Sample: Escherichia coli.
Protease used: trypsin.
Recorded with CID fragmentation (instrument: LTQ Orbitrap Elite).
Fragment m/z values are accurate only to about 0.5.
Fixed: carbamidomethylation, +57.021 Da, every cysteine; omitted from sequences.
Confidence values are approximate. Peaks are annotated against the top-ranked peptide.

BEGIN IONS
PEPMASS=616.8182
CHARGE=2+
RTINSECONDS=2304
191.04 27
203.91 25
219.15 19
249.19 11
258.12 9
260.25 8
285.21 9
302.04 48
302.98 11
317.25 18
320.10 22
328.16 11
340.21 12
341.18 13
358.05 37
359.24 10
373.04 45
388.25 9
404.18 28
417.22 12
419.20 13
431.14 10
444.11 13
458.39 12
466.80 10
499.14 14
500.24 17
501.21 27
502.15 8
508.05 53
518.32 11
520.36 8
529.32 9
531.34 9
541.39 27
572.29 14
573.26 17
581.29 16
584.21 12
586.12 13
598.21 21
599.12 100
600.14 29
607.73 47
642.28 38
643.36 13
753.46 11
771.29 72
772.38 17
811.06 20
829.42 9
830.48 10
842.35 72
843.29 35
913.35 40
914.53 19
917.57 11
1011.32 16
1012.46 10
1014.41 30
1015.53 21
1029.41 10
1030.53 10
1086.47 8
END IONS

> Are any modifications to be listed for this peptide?
None to report.

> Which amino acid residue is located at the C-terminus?
Lysine, symbol K.

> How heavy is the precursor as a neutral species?
A neutral mass of 1231.622 Da follows from (m/z − 1.00728) × 2.

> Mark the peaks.
  317.25 y3 +IGK
  404.18 y4 +S
  642.28 y6 +TH
  771.29 y7 +E
  842.35 y8 +A
  913.35 y9 +A
  1014.41 y10 +T
  508.05 y10++
  581.29 y11++ +F
  219.15 b2 +AF
  320.10 b3 +T
  829.42 b8
  1029.41 b10 +SI
  1086.47 b11 +G
  302.04 b3-H2O
  373.04 b4-H2O
  444.11 b5-H2O
  573.26 b6-H2O
  1011.32 b10-H2O
  191.04 a2
  607.73 p-H2O++
  643.36 y6 iso1
  772.38 y7 iso1
  843.29 y8 iso1
  914.53 y9 iso1
  1012.46 b10-H2O iso1
  1015.53 y10 iso1

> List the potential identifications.
1. AFTAAETHSIGK (almost certain, 99%)

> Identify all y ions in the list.
y3, y4, y6, y7, y8, y9, y10 and y11.

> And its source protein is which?
UPF0718 protein YraQ (yraQ, P45468), residues 41 to 52.